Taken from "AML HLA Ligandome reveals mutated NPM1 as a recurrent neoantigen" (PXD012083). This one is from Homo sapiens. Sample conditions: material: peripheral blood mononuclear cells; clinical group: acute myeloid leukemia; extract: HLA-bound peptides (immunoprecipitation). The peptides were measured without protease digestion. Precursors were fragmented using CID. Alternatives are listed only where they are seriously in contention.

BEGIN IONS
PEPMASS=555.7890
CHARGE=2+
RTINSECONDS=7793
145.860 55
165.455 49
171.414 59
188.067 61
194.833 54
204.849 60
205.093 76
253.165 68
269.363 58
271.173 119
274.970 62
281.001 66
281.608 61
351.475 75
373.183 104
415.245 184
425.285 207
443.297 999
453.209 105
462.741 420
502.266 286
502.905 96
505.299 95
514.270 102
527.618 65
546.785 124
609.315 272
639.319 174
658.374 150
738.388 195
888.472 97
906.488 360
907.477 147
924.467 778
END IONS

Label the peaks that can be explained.
205.093: y1, 502.266: y4, 639.319: y5, 738.388: y6, 924.467: y7, 462.741: y7^2, 373.183: b3, 609.315: b5, 906.488: b8, 888.472: b8-18, 546.785: precursor-18^2

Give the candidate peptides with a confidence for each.
SVWVHPSLW
Conf.: confident

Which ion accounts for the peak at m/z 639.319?
The ion observed at m/z 639.319 is y5. It represents the last 5 residues (HPSLW), charge 1+.

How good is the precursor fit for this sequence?
Expected m/z 555.7902; deviation -2.1 ppm.

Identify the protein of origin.
Stabilin-1 (STAB1, Q9NY15), residues 1928 to 1936.

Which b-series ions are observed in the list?
b3, b5 and b8.